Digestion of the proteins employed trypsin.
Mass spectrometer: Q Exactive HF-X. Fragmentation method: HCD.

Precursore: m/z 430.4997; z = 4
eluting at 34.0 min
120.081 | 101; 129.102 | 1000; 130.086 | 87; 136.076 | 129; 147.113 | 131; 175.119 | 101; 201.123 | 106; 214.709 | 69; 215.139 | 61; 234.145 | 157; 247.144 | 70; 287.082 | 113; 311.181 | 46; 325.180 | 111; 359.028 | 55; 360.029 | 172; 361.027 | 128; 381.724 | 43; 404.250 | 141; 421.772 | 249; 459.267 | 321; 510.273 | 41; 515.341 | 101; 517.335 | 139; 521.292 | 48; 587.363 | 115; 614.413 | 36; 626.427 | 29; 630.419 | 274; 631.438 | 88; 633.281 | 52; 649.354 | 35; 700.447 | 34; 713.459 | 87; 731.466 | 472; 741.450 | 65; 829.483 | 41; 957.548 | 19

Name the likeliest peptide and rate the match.
RLHNQLQELKGNIR - 0.99

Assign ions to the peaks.
175.119 (y1); 459.267 (y4); 587.363 (y5); 700.447 (y6); 829.483 (y7); 957.548 (y8); 521.292 (b4); 649.354 (b5); 325.180 (b5++); 381.724 (b6++); 510.273 (b8++)

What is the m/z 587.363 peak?
mz=587.363; ion=y5; description=the last 5 residues (KGNIR), charge 1+

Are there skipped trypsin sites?
2 altogether: after R1 and K10.

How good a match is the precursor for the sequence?
theoretical_mz=430.4998; error=-0.2 ppm.